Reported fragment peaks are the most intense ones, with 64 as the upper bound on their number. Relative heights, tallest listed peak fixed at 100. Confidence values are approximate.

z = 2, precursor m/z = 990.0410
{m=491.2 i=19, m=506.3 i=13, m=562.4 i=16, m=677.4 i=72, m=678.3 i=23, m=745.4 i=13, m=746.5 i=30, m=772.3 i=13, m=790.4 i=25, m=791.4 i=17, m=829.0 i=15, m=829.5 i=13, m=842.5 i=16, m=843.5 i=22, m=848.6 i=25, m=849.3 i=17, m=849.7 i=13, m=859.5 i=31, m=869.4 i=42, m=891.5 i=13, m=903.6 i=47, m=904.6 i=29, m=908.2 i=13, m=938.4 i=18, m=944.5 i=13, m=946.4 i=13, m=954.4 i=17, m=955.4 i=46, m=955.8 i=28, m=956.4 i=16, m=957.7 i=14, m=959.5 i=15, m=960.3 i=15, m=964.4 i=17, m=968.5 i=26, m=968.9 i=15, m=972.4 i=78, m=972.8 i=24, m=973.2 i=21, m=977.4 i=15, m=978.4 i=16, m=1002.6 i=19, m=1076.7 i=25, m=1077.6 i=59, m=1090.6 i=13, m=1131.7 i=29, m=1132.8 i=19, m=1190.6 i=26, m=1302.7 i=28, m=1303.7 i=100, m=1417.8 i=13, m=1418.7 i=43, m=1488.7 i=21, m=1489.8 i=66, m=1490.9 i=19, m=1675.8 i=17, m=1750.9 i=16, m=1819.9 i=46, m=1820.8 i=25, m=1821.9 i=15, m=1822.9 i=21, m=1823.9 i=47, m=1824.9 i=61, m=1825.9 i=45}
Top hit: (tmtpro)-WADLLVELTEQTTR
Assignment confidence: 99%
Elemental formula: C82[13C]7H144N20[15N]2O28; Precursor error: -1.1 ppm; Bond coverage: 7 of 13; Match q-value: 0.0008; Protein match: Malto-oligosyltrehalose synthase (KY5_6309c, A0A291QIH6); Position in protein: 540-553; Organism: Streptomyces formicae; Precursor neutral mass: 1978.067 Da
Labelled peaks: 491.2 (b_1); 562.4 (b_2); 677.4 (b_3); 678.3 (b_3 isotope); 772.3 (b_4-H2O); 790.4 (b_4); 791.4 (b_4 isotope); 848.6 (y_7); 903.6 (b_5); 904.6 (b_5 isotope); 959.5 (y_8-H2O); 977.4 (y_8); 1002.6 (b_6); 1076.7 (y_9); 1131.7 (b_7); 1132.8 (b_7 isotope); 1302.7 (y_11); 1417.8 (y_12); 1488.7 (y_13)

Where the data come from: Sample organism: Streptomyces formicae. Sample details: material: whole-cell biomass; medium: SFM agar; time: 5 days growth. Digestion was done with trypsin. Spectra were acquired by CID fragmentation; the instrument was Orbitrap Eclipse. Fragment masses are of low resolution, good to about 0.5 m/z.